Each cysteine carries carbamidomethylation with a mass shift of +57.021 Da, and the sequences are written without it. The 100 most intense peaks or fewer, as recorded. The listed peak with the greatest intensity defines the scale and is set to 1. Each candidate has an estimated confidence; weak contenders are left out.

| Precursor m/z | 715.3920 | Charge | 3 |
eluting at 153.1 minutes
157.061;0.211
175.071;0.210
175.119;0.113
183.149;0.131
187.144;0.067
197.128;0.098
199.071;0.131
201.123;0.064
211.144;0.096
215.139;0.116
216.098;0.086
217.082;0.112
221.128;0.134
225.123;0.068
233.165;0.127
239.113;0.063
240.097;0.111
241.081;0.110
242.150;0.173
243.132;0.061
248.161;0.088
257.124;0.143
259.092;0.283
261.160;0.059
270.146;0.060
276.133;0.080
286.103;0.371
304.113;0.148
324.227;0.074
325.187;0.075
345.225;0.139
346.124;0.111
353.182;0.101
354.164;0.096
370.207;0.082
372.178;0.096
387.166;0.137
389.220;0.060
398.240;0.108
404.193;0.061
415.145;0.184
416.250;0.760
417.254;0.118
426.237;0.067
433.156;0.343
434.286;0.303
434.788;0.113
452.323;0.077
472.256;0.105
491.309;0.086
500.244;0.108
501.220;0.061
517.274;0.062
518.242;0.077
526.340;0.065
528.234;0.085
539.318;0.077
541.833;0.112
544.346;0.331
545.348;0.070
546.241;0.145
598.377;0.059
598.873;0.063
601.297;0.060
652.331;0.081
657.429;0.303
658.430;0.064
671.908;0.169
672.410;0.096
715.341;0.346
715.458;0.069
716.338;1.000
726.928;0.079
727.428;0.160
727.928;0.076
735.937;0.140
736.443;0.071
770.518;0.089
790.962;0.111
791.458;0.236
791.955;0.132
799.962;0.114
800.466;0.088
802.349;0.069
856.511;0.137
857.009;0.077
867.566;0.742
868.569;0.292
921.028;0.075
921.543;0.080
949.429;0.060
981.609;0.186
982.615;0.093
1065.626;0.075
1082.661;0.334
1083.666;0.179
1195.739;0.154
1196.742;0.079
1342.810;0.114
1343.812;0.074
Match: SSEELQQFITNPIIKPATK
Certainty: 99%
Runners-up: none
Modifications: none
Elemental formula: C96H158N24O31
Monoisotopic mass: 2143.1525 Da
Error: +0.8 ppm
Share of listed intensity explained: 80%
Bonds covered: 15 of 18
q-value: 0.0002
Measured neutral mass: 2143.154 Da
Ion assignments: [(416.25, "y4"), (867.57, "y8"), (286.10, "b3-18"), (433.16, "b4"), (1082.66, "y10"), (544.35, "y5"), (434.29, "y8^2"), (657.43, "y6"), (868.57, "y8+i"), (259.09, "internal-EE"), (791.46, "y14-17^2"), (157.06, "b2-18"), (175.07, "b2"), (981.61, "y9"), (415.15, "b4-18"), (1083.67, "y10+i"), (242.15, "internal-LQ"), (671.91, "y12^2"), (727.43, "y13-17^2"), (1195.74, "y11"), (304.11, "b3"), (546.24, "b5"), (257.12, "internal-QQ"), (735.94, "y13^2"), (856.51, "y15^2"), (791.96, "y14-17^2+i"), (183.15, "internal-PI-28"), (199.07, "internal-SE-18"), (233.17, "internal-FI-28"), (417.25, "y4+i"), (215.14, "internal-IT"), (799.96, "y14^2"), (1342.81, "y12"), (434.79, "y8^2+i"), (541.83, "y10^2"), (217.08, "internal-SE"), (790.96, "y14-18^2"), (346.12, "internal-SEE"), (241.08, "internal-EE-18"), (398.24, "y4-18"), (197.13, "internal-IT-18"), (354.16, "internal-EEL-18"), (211.14, "internal-PI"), (372.18, "internal-EEL"), (672.41, "y12^2+i"), (982.62, "y9+i"), (770.52, "y7"), (800.47, "y14^2+i"), (248.16, "y2"), (491.31, "y9^2"), (216.10, "internal-TN"), (528.23, "b5-18"), (370.21, "internal-LQQ"), (276.13, "internal-QF"), (726.93, "y13-18^2"), (1196.74, "y11+i"), (857.01, "y15^2+i"), (452.32, "internal-PIIK"), (518.24, "a5"), (727.93, "y13-17^2+i"), (921.03, "y16^2"), (1065.63, "y10-17"), (325.19, "internal-NPI"), (1343.81, "y12+i"), (324.23, "internal-PII"), (736.44, "y13^2+i"), (545.35, "y5+i"), (802.35, "b7"), (225.12, "internal-EL-18"), (187.14, "internal-IT-28"), (426.24, "internal-ITNP"), (526.34, "y5-18"), (658.43, "y6+i"), (598.87, "y11^2+i"), (517.27, "internal-LQQF"), (243.13, "internal-EL"), (404.19, "internal-QQF"), (270.15, "internal-PAT"), (949.43, "b8"), (389.22, "internal-QFI"), (261.16, "internal-FI"), (598.38, "y11^2")]

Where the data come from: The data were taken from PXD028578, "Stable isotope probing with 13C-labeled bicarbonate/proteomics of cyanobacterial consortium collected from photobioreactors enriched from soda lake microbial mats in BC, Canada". Sampled organism(s): Phormidium sp. OSCR. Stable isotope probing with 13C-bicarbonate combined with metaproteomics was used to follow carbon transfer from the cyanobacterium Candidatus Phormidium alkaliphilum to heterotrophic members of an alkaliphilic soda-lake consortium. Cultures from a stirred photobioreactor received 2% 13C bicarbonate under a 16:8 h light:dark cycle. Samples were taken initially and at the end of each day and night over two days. Sample details: material: cell pellet; treatment: 13C-bicarbonate (2% 13C); setting: stirred photobioreactor, 16:8 h light:dark. The protease here was trypsin. Instrument: Q Exactive, HCD.